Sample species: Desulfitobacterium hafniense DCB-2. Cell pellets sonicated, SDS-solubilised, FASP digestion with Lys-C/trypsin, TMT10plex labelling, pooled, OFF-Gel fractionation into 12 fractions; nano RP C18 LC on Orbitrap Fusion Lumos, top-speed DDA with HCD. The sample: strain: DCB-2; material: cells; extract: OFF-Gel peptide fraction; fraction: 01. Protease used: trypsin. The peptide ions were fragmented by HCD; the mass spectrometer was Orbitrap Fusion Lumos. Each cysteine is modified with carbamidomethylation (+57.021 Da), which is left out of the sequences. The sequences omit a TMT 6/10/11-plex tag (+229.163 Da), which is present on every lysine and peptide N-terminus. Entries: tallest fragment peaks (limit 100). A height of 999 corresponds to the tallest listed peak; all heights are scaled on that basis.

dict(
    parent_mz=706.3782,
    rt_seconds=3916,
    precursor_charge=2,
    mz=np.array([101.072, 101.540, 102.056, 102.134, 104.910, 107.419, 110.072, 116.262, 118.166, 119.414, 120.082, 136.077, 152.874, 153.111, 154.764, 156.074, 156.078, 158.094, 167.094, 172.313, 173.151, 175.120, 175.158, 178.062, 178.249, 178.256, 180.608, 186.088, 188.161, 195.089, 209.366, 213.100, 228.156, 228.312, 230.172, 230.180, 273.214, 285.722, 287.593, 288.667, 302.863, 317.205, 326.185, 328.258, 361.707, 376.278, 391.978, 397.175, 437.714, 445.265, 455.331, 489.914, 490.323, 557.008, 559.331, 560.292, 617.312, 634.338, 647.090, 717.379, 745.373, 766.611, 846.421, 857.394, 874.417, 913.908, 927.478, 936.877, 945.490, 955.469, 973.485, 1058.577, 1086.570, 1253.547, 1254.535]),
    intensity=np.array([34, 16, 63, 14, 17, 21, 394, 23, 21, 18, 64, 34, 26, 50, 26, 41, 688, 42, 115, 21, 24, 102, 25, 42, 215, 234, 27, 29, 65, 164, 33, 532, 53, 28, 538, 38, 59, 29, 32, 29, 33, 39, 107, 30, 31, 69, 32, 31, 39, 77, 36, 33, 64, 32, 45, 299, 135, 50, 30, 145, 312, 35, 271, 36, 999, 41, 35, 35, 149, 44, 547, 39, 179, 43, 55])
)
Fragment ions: 101.072 (imm. Q) | 102.056 (imm. E) | 110.072 (imm. H) | 156.078 (y1) | 158.094 (internal GQ-CO) | 186.088 (internal GQ) | 195.089 (y2-H2O) | 213.100 (y2) | 230.172 (intact tag) | 317.205 (b1) | 326.185 (y3) | 445.265 (b2) | 560.292 (b3) | 617.312 (b4) | 717.379 (a5) | 745.373 (b5) | 846.421 (a6) | 857.394 (b6-NH3) | 874.417 (b6) | 945.490 (a7) | 955.469 (b7-H2O) | 973.485 (b7) | 1058.577 (a8) | 1086.570 (b8)
Putative IDs:
1. SQDGQEVIIGH [high, 99%]
Modified residues: only the fixed ones; Chemical formula: C57[13C]4H99N16[15N]O21; Error: +8.0 ppm; Backbone bonds with an ion: 10 of 10; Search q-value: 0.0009; Protein: GCN5-related N-acetyltransferase (Dhaf_1377, B8G2B5); Order taken from the database: none